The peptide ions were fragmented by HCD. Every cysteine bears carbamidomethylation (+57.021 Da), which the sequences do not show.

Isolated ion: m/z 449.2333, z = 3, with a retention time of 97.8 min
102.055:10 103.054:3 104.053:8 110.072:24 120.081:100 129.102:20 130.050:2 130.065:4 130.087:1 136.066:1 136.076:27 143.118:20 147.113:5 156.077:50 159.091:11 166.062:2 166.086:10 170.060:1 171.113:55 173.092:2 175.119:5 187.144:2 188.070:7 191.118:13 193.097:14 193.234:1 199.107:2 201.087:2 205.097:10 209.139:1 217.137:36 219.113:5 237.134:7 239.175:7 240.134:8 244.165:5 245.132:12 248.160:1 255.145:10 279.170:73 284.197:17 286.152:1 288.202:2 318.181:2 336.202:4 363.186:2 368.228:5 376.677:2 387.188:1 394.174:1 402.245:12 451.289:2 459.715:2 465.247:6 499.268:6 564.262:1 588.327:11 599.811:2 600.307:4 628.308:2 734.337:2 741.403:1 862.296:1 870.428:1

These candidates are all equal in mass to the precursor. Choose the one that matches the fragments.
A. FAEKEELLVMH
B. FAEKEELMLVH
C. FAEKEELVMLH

Answer: B, FAEKEELMLVH.

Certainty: secure
Interpreted peaks: {"imm(E)": 102.055, "imm(M)": 104.053, "imm(H)": 110.072, "imm(F)": 120.081, "y1": 156.077, "a2": 191.118, "b2": 219.113, "y2-H2O": 237.134, "y2": 255.145, "y3": 368.228, "internal EKE": 387.188, "y4": 499.268, "y10++": 599.811, "b6": 734.337, "y6": 741.403, "y7": 870.428}